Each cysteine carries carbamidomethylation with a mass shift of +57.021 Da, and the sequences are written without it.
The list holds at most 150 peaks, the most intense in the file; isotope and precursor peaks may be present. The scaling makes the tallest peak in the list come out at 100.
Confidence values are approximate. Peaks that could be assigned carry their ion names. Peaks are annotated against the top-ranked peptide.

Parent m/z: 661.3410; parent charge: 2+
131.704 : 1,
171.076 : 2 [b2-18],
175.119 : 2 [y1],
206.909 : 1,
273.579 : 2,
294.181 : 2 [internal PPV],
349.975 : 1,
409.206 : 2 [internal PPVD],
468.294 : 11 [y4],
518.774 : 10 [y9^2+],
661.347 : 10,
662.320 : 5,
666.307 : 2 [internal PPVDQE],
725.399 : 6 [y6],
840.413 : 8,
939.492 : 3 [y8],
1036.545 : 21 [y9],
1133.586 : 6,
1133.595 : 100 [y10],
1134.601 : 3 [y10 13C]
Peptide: STPPVDQEPPVR
Confidence in the match: high, 99%
Modified residues: none | Elemental formula: C57H92N16O20 | Calculated monoisotopic mass: 1320.6674 Da | Share of listed intensity explained: 82% | Backbone bonds with an ion: 6 of 11 | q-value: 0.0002 | Protein: Remodeling and spacing factor 1-like (LOC113497447, A0A7E5VXF6) | Protein positions: 1995-2006 | Neutral mass: 1320.667 Da | Residues the ladder does not order: S1-T2, V5-D6, Q7-E8, P9-V11

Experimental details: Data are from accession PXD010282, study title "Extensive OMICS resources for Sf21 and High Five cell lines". Species in the dataset: Spodoptera frugiperda and Trichoplusia ni. Sample conditions: strain: High Five; material: cells; extract: tryptic peptides, high pH reversed-phase prefractionated; method: MaxQuant Andromeda peak list, HCD FTMS. Proteolytic enzyme: trypsin. Fragments with a clear isotope pattern were recalculated as singly charged ions.